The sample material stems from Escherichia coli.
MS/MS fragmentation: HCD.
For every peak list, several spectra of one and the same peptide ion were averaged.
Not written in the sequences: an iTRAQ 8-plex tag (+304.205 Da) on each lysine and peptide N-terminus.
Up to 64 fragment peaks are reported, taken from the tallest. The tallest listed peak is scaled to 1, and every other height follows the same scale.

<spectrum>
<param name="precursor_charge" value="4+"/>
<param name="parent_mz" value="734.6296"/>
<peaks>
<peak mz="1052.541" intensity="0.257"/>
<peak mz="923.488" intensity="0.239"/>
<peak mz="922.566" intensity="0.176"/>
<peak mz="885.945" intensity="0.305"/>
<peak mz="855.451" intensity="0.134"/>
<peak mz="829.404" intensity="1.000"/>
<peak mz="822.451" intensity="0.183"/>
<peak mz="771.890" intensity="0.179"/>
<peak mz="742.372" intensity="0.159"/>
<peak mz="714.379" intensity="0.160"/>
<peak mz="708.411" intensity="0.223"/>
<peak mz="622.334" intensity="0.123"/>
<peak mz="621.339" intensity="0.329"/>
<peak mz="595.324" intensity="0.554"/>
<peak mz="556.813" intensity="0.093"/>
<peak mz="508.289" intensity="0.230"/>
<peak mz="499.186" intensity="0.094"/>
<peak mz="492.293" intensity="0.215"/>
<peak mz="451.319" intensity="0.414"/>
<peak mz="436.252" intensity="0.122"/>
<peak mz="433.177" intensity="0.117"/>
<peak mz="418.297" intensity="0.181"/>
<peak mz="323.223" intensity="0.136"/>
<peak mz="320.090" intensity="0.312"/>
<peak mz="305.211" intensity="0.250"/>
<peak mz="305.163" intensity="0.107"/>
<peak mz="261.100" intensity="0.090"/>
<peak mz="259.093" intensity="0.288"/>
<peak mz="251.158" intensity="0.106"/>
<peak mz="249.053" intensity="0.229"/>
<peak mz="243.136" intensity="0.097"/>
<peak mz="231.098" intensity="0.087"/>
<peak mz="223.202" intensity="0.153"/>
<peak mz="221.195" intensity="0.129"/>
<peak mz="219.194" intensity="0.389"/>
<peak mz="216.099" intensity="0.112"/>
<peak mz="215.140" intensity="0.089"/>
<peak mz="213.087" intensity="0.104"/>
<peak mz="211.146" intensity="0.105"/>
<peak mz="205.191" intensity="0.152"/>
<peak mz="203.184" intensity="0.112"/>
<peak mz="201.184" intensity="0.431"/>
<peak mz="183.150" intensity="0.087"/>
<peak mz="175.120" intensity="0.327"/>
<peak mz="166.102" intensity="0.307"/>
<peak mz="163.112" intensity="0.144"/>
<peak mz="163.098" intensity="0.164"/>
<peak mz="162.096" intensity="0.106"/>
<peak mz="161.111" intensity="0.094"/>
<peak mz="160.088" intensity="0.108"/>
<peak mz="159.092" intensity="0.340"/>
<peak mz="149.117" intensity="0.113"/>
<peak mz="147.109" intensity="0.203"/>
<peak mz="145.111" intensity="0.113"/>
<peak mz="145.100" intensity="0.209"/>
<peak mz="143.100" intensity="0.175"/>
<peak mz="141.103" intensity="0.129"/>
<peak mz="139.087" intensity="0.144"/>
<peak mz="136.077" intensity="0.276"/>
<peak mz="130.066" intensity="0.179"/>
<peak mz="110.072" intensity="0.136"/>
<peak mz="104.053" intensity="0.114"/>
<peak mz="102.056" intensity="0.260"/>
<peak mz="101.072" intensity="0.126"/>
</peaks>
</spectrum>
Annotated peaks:
ion	m/z
y1	175.120
y4	508.289
y5	595.324
y6	708.411
y7	822.451
y8	923.488
y9	1052.541
b1	436.252
b3++	492.293
b4++	556.813
b5++	621.339
b6++	714.379
b7++	771.890
b8++	829.404
b9++	885.945
y2-NH3	305.163
E immonium	102.056
M immonium	104.053
W immonium	159.092
whole tag	305.211
Proposed peptides:
1. MKDEEWN(+0.98)DIIETNLSSVFR (prob. 0.99)
Chemical formula: C115[13C]14H203N31[15N]2O42S
Explained intensity: 43%
Cleavages seen: 15 of 18
Protein: 3-oxoacyl-[acyl-carrier-protein] reductase FabG (fabG, P0AEK2)
Taxon: Escherichia coli